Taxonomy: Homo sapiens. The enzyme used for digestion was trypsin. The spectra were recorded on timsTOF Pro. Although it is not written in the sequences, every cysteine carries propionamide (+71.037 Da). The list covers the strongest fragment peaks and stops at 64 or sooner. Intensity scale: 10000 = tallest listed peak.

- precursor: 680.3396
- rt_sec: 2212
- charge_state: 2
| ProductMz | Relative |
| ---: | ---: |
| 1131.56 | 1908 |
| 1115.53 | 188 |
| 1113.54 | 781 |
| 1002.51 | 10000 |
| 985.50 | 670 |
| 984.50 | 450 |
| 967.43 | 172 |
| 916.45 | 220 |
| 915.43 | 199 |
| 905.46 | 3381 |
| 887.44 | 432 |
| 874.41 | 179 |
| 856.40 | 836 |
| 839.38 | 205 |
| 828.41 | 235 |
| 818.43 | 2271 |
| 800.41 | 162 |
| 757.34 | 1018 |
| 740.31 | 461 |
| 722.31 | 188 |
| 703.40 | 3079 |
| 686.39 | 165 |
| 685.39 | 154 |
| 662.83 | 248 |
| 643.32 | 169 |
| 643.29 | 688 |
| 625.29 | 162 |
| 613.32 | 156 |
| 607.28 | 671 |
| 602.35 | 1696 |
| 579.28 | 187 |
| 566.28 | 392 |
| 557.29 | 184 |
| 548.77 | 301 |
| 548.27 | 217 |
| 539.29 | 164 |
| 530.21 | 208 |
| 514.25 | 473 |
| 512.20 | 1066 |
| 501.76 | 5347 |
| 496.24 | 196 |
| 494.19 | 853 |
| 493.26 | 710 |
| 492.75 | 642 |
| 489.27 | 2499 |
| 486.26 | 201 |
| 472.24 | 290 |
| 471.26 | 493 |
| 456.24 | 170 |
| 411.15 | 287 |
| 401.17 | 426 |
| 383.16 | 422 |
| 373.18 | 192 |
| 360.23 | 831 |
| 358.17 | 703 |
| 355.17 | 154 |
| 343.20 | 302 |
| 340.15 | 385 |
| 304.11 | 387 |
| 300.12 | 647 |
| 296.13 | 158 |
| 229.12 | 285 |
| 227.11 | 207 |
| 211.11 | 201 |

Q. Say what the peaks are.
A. 360.23: y3 +NVK, 489.27: y4 +E, 602.35: y5 +I, 703.40: y6 +T, 818.43: y7 +D, 905.46: y8 +S, 1002.51: y9 +P, 501.76: y9²⁺, 1131.56: y10 +E, 566.28: y10²⁺, 229.12: b2 +EV, 358.17: b3 +E, 343.20: y3-NH3, 471.26: y4-H2O, 472.24: y4-NH3, 685.39: y6-H2O, 686.39: y6-NH3, 800.41: y7-H2O, 887.44: y8-H2O, 984.50: y9-H2O, 985.50: y9-NH3, 492.75: y9-H2O²⁺, 1113.54: y10-H2O, 211.11: b2-H2O, 340.15: b3-H2O, 740.31: b7-H2O, 300.12: internal PSD, 304.11: internal SDT, 401.17: internal PSDT, 456.24: internal IENV, 514.25: internal PSDTI, 493.26: y9-H2O²⁺+i

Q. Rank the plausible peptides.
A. EVEPSDTIENVK
Posterior probability: 0.99

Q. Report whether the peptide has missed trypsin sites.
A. None were missed.

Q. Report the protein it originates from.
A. Ubiquitin-ribosomal protein eL40 fusion protein (UBA52, P62987), residues 16 to 27 (shared; other genes: 3).